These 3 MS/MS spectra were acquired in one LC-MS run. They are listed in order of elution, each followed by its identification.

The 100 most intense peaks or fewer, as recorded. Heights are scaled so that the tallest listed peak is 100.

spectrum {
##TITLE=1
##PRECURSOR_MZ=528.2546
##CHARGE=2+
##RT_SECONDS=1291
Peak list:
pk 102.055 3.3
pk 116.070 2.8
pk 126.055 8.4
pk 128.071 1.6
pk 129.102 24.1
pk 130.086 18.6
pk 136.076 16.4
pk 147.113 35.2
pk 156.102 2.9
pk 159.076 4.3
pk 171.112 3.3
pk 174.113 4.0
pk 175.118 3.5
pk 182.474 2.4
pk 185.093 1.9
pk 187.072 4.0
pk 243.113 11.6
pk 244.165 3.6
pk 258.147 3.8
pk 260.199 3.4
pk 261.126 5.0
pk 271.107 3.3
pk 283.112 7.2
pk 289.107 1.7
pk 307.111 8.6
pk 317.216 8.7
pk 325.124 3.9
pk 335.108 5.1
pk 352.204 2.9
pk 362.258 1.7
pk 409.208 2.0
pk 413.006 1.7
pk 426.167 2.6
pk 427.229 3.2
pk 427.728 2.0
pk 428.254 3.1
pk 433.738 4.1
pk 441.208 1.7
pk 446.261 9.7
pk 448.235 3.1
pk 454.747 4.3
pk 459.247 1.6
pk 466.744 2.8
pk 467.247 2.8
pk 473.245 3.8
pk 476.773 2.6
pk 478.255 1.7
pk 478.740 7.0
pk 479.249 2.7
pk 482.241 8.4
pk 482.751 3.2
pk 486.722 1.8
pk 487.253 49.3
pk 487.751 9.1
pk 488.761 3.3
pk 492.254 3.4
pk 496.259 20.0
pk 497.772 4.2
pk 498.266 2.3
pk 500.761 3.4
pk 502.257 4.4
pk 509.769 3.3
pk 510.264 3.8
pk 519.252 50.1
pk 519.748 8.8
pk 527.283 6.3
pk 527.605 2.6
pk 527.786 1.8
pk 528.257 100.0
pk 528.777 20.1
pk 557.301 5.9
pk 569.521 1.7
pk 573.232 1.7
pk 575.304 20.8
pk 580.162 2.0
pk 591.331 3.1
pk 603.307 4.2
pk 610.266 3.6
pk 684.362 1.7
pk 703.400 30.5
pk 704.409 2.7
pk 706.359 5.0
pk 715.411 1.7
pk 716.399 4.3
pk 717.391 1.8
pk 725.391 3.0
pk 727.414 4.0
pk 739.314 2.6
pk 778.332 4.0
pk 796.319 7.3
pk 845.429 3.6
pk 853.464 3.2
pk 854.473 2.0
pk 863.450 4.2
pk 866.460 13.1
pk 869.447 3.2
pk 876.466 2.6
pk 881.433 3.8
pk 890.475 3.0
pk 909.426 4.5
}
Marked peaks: 147.11 y1 +K, 260.20 y2 +L, 317.22 y3 +G, 446.26 y4 +E, 575.30 y5 +E, 703.40 y6 +K, 352.20 y6(2+), 866.46 y7 +Y, 433.74 y7(2+), 796.32 b6, 129.10 y1-H2O, 130.09 y1-NH3, 428.25 y4-H2O, 557.30 y5-H2O, 335.11 b2-H2O, 325.12 a2, 496.26 parent-CH4SO(2+), 519.25 parent-H2O(2+), 528.26 parent(2+), 159.08 internal EG-CO, 171.11 internal GL, 187.07 internal EG, 258.15 internal KE, 102.06 E immonium, 136.08 Y immonium, 704.41 y6 isotope
Best candidate: (+42.01)-M(+15.99)YKEEGLK [99%]
Molecular formula: C46H74N10O16S
Theoretical neutral mass: 1054.5005 Da

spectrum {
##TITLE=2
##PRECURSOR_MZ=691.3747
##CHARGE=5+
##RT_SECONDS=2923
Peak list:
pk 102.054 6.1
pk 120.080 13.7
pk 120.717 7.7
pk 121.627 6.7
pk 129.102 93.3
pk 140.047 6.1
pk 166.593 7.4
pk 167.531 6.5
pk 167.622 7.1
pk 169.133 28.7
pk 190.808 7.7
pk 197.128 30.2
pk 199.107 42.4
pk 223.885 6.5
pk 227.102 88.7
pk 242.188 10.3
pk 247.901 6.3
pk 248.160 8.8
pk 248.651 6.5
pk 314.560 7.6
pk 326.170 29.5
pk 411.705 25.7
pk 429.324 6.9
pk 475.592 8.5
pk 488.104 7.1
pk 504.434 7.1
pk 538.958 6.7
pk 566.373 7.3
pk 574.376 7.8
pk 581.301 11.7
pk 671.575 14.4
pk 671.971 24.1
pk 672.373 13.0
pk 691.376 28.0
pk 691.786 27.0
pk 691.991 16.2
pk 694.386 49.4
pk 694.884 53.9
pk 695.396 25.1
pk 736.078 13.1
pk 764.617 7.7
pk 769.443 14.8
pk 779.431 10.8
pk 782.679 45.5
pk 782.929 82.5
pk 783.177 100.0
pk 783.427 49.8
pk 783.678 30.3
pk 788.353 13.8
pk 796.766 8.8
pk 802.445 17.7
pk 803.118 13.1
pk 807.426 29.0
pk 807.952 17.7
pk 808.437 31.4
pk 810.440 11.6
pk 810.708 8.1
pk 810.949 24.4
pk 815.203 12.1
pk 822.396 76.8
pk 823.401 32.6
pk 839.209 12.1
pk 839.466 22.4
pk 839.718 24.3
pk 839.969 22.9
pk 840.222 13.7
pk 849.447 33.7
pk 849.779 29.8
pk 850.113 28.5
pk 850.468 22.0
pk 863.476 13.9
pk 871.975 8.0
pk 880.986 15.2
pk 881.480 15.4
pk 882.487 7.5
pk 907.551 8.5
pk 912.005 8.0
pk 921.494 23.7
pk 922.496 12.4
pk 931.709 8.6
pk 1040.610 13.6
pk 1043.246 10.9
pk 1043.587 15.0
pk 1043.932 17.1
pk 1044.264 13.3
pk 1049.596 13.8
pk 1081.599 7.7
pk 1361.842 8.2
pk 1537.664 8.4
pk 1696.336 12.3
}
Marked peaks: 248.16 y2 +TK, 822.40 y7, 411.71 y7(2+), 694.39 y13(2+), 807.43 y15(2+) +PE, 736.08 y20(3+), 849.45 y23(3+) +PDQ, 1043.25 y29(3+), 197.13 b2 +VP, 326.17 b3 +E, 782.93 b15(2+), 129.10 y1-H2O, 871.98 y16-H2O(2+), 912.01 b17-NH3(2+), 169.13 a2, 691.38 parent(5+), 102.05 E immonium, 120.08 F immonium, 694.88 y13(2+) isotope, 783.43 b15(2+) isotope, 823.40 y7 isotope, 849.78 y23(3+) isotope, 850.11 y23(3+) 2nd isotope, 1043.59 y29(3+) isotope
Best candidate: VPEPGSIKVPDQGFIKFPEPGAIKVPEQGYTK [90%]
Molecular formula: C161H250N38O46
Theoretical neutral mass: 3451.8391 Da

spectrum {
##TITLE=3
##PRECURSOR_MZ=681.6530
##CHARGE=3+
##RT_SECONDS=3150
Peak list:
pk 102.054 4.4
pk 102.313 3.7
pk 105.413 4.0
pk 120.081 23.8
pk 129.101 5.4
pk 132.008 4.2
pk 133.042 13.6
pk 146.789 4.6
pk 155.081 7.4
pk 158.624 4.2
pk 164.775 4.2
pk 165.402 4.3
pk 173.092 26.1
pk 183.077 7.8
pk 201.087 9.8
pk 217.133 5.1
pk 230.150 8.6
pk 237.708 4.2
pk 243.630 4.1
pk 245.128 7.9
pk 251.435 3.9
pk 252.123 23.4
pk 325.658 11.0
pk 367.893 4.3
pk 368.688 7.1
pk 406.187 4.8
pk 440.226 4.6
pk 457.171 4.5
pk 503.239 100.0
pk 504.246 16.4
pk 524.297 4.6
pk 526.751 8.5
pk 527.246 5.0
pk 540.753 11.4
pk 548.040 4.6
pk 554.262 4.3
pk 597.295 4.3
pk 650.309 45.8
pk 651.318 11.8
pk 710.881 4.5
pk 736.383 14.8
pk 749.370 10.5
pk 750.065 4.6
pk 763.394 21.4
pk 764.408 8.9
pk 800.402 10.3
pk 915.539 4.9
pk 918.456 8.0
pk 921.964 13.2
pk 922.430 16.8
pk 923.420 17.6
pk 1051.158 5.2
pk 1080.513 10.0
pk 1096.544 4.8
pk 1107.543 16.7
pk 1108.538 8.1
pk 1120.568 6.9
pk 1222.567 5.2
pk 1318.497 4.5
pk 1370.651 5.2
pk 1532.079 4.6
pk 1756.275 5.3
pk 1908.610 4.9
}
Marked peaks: 406.19 y3 +AC(+57.02)R, 503.24 y4 +P, 252.12 y4(2+), 650.31 y5 +F, 325.66 y5(2+), 763.39 y6 +L, 923.42 y7 +C(+57.02), 554.26 y9(2+) +PS, 201.09 b2 +EA, 183.08 b2-H2O, 102.05 a1, 173.09 a2, 217.13 internal PF-CO, 230.15 internal TK, 245.13 internal PF, 120.08 F immonium, 133.04 C(cam) immonium, 504.25 y4 isotope, 651.32 y5 isotope
Best candidate: EAPFTKFDPSC(+57.02)LFPAC(+57.02)R [90%]
Molecular formula: C92H135N23O26S2
Theoretical neutral mass: 2041.9390 Da

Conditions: Biological source: Homo sapiens. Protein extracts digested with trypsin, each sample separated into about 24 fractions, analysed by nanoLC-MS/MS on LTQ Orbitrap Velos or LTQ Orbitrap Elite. The proteins had been digested by trypsin. Note that fragmentation was by HCD.